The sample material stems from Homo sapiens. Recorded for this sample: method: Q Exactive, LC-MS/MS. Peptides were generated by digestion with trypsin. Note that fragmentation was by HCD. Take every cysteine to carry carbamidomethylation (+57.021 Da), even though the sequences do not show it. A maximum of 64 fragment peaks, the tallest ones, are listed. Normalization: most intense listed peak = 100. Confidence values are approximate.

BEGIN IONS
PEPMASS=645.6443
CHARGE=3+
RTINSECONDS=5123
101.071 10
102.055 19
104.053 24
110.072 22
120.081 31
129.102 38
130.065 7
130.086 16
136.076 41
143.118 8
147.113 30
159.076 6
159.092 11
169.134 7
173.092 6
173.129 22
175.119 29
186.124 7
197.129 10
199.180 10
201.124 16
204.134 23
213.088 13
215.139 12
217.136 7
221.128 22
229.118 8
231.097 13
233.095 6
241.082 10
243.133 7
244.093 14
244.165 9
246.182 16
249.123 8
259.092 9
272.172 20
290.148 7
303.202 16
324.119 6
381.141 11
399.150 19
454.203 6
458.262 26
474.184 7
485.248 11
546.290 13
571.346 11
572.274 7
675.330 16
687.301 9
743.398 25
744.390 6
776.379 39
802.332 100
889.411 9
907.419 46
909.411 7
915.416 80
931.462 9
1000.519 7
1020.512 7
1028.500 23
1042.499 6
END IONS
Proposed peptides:
1. RVNDSDDLIMTENEVGK: 0.99
Chemical formula: C78H131N23O32S; Monoisotopic mass: 1933.9051 Da; Mass error: +3.1 ppm; Source protein: Death-inducer obliterator 1 (DIDO1, Q9BTC0); Position in protein: 685-701; Organism: Homo sapiens; Observed mass: 1933.911 Da; Residues whose order the peaks leave open: R1-D4, N13-E14
Ion assignments: immonium E (102.055); immonium M (104.053); b2-NH3++ (120.081); y1-H2O (129.102); y1-NH3 (130.086); y1 (147.113); y2-H2O (186.124); internal DL-CO (201.124); y2 (204.134); internal TE-H2O (213.088); internal DL (229.118); internal TE (231.097); internal MT (233.095); internal EN (244.093); y3 (303.202); internal TENE (474.184); b4 (485.248); y5 (546.290); b5 (572.274); y6 (675.330); b6 (687.301); y7 (776.379); b7 (802.332); y8-H2O (889.411); y8 (907.419); b8 (915.416); y9 (1020.512); b9 (1028.500)